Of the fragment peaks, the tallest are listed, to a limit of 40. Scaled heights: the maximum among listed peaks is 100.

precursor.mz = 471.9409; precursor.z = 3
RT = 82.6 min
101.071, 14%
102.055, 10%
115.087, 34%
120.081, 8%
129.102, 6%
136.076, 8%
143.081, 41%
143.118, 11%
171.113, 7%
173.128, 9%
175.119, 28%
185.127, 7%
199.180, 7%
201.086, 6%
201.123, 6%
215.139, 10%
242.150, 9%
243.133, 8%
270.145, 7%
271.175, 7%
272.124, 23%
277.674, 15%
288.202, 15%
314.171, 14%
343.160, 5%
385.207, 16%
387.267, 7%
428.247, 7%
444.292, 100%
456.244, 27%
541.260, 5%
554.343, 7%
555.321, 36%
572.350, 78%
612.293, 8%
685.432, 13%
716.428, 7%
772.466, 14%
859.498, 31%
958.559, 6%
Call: AAELAVSSLQGVLR
P(correct): 0.99
Modified residues: none | Elemental formula: C61H108N18O20 | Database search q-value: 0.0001 | Order not shown by the fragments: none
Ion assignments: 101.071 imm(Q), 102.055 imm(E), 115.087 a2, 143.081 b2, 143.118 int AV-28, 171.113 int AV, 173.128 int SL-28, 175.119 y1, 185.127 int LA, 201.086 int AE, 201.123 int SL, 215.139 int EL-28, 242.150 int LQ, 243.133 int EL, 271.175 y2-17, 272.124 b3, 288.202 y2, 314.171 int AEL, 385.207 b4, 387.267 y3, 428.247 a5, 444.292 y4, 456.244 b5, 572.350 y5, 685.432 y6, 772.466 y7, 859.498 y8, 958.559 y9

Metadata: Sample species: Marchantia polymorpha. Experimental condition: run type: fraction series; material: thallus with rhizoids; pooled conditions: Tak-1, Tak-2, Mpfer-1, Mpmri-1; extract: strong cation exchange fractionation; fraction: SCX fraction 6. The digesting enzyme was trypsin. Measured on Q Exactive Plus (HCD).